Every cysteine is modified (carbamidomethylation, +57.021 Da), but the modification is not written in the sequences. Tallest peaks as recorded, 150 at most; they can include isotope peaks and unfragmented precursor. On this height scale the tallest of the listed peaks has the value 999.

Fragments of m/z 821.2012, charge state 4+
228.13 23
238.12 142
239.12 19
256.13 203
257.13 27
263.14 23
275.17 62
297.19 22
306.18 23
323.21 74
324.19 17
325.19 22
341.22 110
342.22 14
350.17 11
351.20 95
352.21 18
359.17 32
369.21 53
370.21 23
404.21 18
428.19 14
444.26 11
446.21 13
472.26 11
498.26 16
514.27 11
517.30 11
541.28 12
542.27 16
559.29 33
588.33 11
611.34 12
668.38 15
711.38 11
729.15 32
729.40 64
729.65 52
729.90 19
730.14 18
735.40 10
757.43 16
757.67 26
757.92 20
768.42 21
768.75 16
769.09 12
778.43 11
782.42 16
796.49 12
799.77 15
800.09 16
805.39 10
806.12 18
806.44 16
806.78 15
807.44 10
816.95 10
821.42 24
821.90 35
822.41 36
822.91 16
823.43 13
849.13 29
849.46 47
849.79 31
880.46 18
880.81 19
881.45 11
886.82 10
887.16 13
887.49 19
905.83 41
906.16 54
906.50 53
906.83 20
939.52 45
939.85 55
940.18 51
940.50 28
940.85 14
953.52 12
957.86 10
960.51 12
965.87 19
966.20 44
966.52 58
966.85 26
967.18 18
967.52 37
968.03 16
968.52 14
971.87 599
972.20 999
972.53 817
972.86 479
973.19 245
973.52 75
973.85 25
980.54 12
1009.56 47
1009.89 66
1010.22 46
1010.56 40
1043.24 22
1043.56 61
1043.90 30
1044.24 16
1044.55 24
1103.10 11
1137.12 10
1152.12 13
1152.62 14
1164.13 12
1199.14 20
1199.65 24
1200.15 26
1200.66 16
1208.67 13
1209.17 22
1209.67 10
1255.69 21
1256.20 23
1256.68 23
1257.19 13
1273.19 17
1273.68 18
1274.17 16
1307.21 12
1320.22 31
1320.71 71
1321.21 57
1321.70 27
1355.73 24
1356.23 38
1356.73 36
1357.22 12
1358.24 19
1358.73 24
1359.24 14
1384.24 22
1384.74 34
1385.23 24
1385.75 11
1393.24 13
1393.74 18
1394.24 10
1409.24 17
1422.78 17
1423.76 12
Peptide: GPTLPTGLELVNRPPSSTELGRPNPLALEAGK, probability 99%
Mods: none
Formula: C144H241N41O46
Theoretical neutral mass: 3280.7779 Da
Mass error: -0.7 ppm
Species: Homo sapiens
Measured neutral mass: 3280.776 Da
Residues whose order the peaks leave open: G1-P2, N12-E19, L20-R22, P23-L26, A30-K32
What each peak is: 228.13 [a3], 238.12 [b3-H2O], 239.12 [b3-H2O M+1], 256.13 [b3], 257.13 [b3 M+1], 275.17 [y3], 325.19 [int(NPL)], 341.22 [a4], 342.22 [a4 M+1], 351.20 [b4-H2O], 352.21 [b4-H2O M+1], 369.21 [b4], 370.21 [b4 M+1], 404.21 [y4], 498.26 [int(PTGLE)], 517.30 [y5], 588.33 [y6], 611.34 [int(PTGLEL)], 668.38 [y13^2], 735.40 [y21^3], 768.42 [y22^3], 768.75 [y22^3 M+1], 769.09 [y22^3 M+2], 806.12 [y23^3], 806.44 [b16-H2O^2], 816.95 [p-NH3^4], 849.13 [y24^3], 849.46 [y24^3 M+1], 849.79 [y24^3 M+2], 886.82 [y25^3], 887.16 [y25^3 M+1], 887.49 [y25^3 M+2], 905.83 [y26^3], 906.16 [y26^3 M+1], 906.50 [y26^3 M+2], 906.83 [y26^3 M+3], 939.52 [y27^3], 939.85 [y27^3 M+1], 940.18 [y27^3 M+2], 971.87 [y28^3], 972.20 [y28^3 M+1], 972.53 [y28^3 M+2], 972.86 [y28^3 M+3], 1009.56 [y10], 1010.56 [y10 M+1], 1043.24 [y30^3], 1137.12 [b22^2], 1152.12 [y22^2], 1152.62 [y22^2 M+1], 1208.67 [y23^2], 1209.17 [y23^2 M+1], 1209.67 [y23^2 M+2], 1273.19 [y24^2], 1273.68 [y24^2 M+1], 1320.71 [y25-H2O^2], 1321.21 [y25-H2O^2 M+1], 1321.70 [y25-H2O^2 M+2], 1358.24 [y26^2], 1358.73 [y26^2 M+1], 1359.24 [y26^2 M+2]

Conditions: Sample origin: Homo sapiens. Experimental condition: strain: K562; treatment: none (nuclear proteome); extract: nuclear extract, FASP digest; method: label-free, SAX fractionation; fraction: SAX pH 11. Digestion: trypsin. Fragmentation technique: HCD.